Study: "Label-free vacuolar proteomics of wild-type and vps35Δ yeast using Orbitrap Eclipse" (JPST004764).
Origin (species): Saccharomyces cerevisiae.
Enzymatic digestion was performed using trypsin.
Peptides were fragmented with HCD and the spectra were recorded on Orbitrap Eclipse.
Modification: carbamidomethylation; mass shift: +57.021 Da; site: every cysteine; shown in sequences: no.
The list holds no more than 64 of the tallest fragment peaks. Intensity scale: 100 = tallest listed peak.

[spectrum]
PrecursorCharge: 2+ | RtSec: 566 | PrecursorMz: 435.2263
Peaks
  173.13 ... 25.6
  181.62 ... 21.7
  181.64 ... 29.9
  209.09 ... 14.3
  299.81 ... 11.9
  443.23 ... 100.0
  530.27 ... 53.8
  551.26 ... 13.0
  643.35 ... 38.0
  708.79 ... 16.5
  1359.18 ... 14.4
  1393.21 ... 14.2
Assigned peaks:
y4	443.23
y5 +S	530.27
y6 +L	643.35
b2-H2O	209.09
Candidate: EPLSPNGR
Probability correct: 90%
PTMs: none | Chemical formula: C36H60N12O13 | Precursor mass error: -2.6 ppm | Matched intensity: 58% | Bond coverage: 3 of 7 | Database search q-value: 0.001 | Precursor neutral mass: 868.438 Da | Order not shown by the fragments: E1-P2, P5-R8